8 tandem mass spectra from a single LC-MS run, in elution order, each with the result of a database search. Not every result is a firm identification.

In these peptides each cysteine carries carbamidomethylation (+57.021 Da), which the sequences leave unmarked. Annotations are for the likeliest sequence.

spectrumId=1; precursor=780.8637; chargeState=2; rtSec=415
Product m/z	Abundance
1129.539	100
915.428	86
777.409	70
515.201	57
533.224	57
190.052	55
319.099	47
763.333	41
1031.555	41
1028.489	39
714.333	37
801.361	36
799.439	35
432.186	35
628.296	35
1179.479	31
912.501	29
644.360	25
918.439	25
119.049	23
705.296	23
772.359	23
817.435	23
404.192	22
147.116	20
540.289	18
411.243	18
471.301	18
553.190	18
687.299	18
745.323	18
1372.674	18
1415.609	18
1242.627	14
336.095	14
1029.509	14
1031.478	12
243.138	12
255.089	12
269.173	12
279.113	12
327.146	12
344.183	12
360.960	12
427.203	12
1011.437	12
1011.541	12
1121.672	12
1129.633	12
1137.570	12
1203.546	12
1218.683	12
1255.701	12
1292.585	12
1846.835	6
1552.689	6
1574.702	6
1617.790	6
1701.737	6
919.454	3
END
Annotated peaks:
ion	m/z
y4	540.289
y6	714.333
y7	801.361
y8	915.428
y9	1028.489
y10	1129.539
y11	1242.627
b1	190.052
b2	319.099
b3	432.186
b4	533.224
y8-98	817.435
y10-98	1031.555
b5-18	628.296
b11-98	1203.546
a3	404.192
parent-17^2+	772.359
Suggested sequence: (+42.01)-M(+15.99)ELTLNSSSS(+79.97)LIK - possible, 60%; (+42.01)-M(+15.99)ELTLNSSS(+79.97)SLIK - unlikely, 25%; (+42.01)-M(+15.99)ELTLNSS(+79.97)SSLIK - unlikely, 10%
These differ only in where the modification sits.

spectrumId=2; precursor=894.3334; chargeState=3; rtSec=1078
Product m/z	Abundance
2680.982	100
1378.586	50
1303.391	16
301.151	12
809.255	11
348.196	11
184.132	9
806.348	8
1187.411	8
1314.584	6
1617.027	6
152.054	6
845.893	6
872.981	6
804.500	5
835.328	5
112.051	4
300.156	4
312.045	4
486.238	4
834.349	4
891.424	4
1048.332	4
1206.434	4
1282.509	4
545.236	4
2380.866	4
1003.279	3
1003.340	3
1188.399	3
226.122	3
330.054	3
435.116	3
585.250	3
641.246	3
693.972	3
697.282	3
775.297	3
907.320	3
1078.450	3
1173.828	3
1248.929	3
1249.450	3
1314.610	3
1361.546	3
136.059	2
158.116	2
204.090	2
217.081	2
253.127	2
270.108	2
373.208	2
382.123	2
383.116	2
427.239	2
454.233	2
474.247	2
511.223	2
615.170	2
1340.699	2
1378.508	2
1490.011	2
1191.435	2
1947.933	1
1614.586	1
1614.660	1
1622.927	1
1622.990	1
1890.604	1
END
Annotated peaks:
ion	m/z
y3	301.151
y5	545.236
y12	1378.586
y21^2+	1191.435
y22^2+	1248.929
b3	300.156
b11	1188.399
b12	1303.391
b21	2380.866
y12-64	1314.584
y12-17	1361.546
b6-98	585.250
parent	2680.982
internal GDP	270.108
internal M(+15.99)DGD	435.116
Suggested sequence: LADTS(+79.97)DGEM(+15.99)DGDPPYSHDHPM(+15.99)PQG - possible, 60%; LADT(+79.97)SDGEM(+15.99)DGDPPYSHDHPM(+15.99)PQG - unlikely, 25%
These differ only in where the modification sits.

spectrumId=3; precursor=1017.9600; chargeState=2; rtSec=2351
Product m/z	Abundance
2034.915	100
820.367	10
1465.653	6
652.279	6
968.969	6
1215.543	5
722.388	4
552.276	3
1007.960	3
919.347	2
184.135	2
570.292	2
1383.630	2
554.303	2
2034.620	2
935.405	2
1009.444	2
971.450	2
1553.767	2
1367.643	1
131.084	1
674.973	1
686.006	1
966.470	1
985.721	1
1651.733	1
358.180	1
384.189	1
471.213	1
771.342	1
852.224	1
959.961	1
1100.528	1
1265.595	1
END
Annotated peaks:
ion	m/z
y5	652.279
y7	820.367
y8	935.405
y14	1465.653
y16	1651.733
b4	384.189
b5	471.213
b6	570.292
b12	1100.528
b13	1215.543
b15	1383.630
y3-98	358.180
y5-98	554.303
y7-98	722.388
y9-98	966.470
y14-98	1367.643
y16-98	1553.767
b6-18	552.276
parent-98^2+	968.969
parent-17^2+	1009.444
parent	2034.915
Suggested sequence: SPAQSVSGGSLEDPAPVNS(+79.97)R - probable, 90%
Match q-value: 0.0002; Order taken from the database: S1-Q4, S7-E12, P14-A15, P16-R20

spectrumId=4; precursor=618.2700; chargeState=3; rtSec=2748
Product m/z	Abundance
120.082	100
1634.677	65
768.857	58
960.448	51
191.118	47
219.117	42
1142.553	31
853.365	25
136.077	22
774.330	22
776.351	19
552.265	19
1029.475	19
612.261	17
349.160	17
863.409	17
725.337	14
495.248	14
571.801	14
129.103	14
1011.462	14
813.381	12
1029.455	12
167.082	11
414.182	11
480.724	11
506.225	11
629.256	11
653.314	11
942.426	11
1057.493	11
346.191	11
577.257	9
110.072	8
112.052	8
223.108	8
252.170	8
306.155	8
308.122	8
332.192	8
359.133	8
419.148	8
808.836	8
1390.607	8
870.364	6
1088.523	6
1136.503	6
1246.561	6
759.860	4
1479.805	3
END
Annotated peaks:
ion	m/z
y3	332.192
y4	495.248
y8	863.409
y9	960.448
y9^2+	480.724
y14^2+	774.330
y15	1634.677
y16^2+	853.365
b2	219.117
y1-18	129.103
y9-18	942.426
y10-98	1029.475
y11-98	1142.553
y12-98^2+	653.314
y14-98^2+	725.337
y15-98^2+	768.857
y15-18^2+	808.836
a2	191.118
parent-18^3+	612.261
internal GSY	308.122
Imm-H	110.072
Imm-F	120.082
Imm-Y	136.077
Suggested sequence: FASGSYLS(+79.97)PSSHGYGQK - confident, 99%
Order taken from the database: G4-S8, S10-G13, G15-K17

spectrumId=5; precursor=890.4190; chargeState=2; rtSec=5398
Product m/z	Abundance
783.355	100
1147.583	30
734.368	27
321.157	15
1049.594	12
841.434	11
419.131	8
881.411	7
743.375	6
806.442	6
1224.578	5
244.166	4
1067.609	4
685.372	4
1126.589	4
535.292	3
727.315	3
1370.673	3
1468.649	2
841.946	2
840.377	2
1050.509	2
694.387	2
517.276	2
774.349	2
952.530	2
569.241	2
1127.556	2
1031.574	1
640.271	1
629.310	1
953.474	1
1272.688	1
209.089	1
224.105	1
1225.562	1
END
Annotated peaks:
ion	m/z
y2	244.166
y5	569.241
y6	640.271
y7	727.315
y8	840.377
y9	953.474
y10	1050.509
y11	1147.583
y14	1468.649
y15^2+	783.355
y10-98	952.530
y11-98	1049.594
y14-98	1370.673
y15-98^2+	734.368
y15-18^2+	774.349
b6-98	535.292
parent-98^2+	841.434
parent-18^2+	881.411
internal PPGS(+79.97)	419.131
Suggested sequence: LTPPGS(+79.97)PPILSASGT(+79.97)PK - likely, 75%; LTPPGS(+79.97)PPILSAS(+79.97)GTPK - unlikely, 25%
These differ only in where the modification sits.

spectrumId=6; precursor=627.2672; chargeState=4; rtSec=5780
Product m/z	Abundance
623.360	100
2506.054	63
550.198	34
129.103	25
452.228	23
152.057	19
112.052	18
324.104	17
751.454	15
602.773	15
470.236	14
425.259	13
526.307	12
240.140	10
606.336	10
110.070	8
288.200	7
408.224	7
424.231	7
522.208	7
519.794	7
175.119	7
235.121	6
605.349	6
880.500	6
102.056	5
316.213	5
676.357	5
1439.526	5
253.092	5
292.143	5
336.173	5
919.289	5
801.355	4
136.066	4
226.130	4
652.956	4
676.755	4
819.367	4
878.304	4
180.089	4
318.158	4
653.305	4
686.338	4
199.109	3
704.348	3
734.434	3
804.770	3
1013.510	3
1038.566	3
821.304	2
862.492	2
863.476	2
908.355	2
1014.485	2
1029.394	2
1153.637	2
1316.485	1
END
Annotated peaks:
ion	m/z
y1	175.119
y2	288.200
y3	425.259
y4	526.307
y5	623.360
y6	751.454
y7	880.500
y9	1038.566
y9^2+	519.794
y17^3+	652.956
b2	324.104
b4	550.198
b15^2+	878.304
y5-18	605.349
y5-17	606.336
y6-17	734.434
y7-18	862.492
y7-17	863.476
b2-98	226.130
b4-98	452.228
b6-98	686.338
b7-98	801.355
b14-18^2+	804.770
a4	522.208
parent-98^4+	602.773
internal PT	199.109
internal HD	253.092
Imm-H	110.070
Suggested sequence: RS(+79.97)PEPHDSS(+79.97)EADSAEKPTHIR - possible, 50%; RS(+79.97)PEPHDS(+79.97)SEADSAEKPTHIR - possible, 45%
These differ only in where the modification sits.

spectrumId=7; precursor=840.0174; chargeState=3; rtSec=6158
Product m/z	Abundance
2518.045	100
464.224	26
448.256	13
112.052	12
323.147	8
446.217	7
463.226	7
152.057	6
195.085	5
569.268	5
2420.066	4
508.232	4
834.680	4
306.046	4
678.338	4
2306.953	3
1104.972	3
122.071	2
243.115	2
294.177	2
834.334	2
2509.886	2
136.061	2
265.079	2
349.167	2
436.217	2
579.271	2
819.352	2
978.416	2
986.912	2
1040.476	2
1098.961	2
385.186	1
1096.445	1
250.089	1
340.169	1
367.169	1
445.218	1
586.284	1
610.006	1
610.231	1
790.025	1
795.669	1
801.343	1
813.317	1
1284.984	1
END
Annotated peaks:
ion	m/z
y2	294.177
y4	448.256
b2	195.085
b3	323.147
b5	508.232
b6	579.271
b7	678.338
y22-17	2306.953
b20-98^2+	986.912
parent-17^3+	834.334
parent	2518.045
Suggested sequence: GHQNAAVSENQNHDDGAASS(+79.97)PGFK - likely, 75%; GHQNAAVSENQNHDDGAAS(+79.97)SPGFK - unlikely, 10%
These differ only in where the modification sits.

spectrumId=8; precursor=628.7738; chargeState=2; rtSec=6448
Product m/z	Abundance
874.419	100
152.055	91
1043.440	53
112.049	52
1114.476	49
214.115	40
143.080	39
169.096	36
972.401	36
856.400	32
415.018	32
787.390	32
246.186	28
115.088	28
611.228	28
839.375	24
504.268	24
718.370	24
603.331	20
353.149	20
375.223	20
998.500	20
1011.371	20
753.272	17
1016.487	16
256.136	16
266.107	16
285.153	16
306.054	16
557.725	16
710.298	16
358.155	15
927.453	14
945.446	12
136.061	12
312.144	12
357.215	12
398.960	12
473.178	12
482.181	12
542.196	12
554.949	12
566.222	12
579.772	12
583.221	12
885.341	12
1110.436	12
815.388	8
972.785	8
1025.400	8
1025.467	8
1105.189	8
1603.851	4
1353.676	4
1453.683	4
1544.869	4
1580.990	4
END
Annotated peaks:
ion	m/z
y2	246.186
y3	375.223
y4	504.268
y5	603.331
y6	718.370
y8	972.401
y9	1043.440
y10	1114.476
b2	143.080
b3	214.115
b4	285.153
b8	753.272
b10	1011.371
b11	1110.436
y3-18	357.215
y7-98	787.390
y8-98	874.419
y9-98	945.446
y9-18	1025.400
y10-98	1016.487
a2	115.088
Suggested sequence: AAAASS(+79.97)DVEEVK - probable, 95%
Order taken from the database: S5-S6

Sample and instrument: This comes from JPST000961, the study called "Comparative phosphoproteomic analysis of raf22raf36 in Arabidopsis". In terms of species, the sample is from Arabidopsis thaliana. The study examines how the Raf-like kinases Raf36 and Raf22, which act downstream of SnRK2 kinases, shape abscisic acid (ABA) signalling in Arabidopsis. Phosphoproteomes of wild-type and raf22raf36-1 double mutant plants were compared to find proteins phosphorylated downstream of these kinases. Digest: trypsin. Instrument | TripleTOF 5600.